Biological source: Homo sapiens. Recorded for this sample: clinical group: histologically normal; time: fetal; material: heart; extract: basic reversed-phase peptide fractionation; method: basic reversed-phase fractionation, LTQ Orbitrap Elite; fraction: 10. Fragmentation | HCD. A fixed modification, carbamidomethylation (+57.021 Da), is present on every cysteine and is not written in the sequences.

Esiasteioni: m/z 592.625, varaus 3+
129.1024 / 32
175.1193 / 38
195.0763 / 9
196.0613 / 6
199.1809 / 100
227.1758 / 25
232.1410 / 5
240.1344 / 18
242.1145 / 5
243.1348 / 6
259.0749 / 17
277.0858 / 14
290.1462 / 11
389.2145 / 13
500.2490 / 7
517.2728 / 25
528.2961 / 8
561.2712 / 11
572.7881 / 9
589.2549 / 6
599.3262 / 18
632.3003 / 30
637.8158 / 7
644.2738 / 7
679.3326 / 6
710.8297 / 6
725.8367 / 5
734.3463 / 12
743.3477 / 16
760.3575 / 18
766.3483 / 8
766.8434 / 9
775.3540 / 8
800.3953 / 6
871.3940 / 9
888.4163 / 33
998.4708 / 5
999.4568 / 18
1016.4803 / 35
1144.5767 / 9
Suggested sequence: LIEM[+15.9949]EKQQQDQVDR, probability 0.99
Formula: C72H122N22O28S
Intensity explained: 75%
Protein's organism: Homo sapiens
Explained peaks: y1 +R (175.1193), y2 +D (290.1462), y3 +V (389.2145), y4 +Q (517.2728), y6 +QD (760.3575), y7 +Q (888.4163), y8 +Q (1016.4803), y11^2 +M[+15.9949]EK (710.8297), y12^2 +E (775.3540), b2 +LI (227.1758), b5 +EM[+15.9949]E (632.3003), b9 (1144.5767), b9^2 (572.7881), y4-NH3 (500.2490), y7-NH3 (871.3940), y8-H2O (998.4708), y8-NH3 (999.4568), y12-CH4SO^2 (743.3477), y12-H2O^2 (766.3483), y12-NH3^2 (766.8434), a2 (199.1809), int IE (243.1348), int EM[+15.9949]-H2O (259.0749), int EM[+15.9949] (277.0858)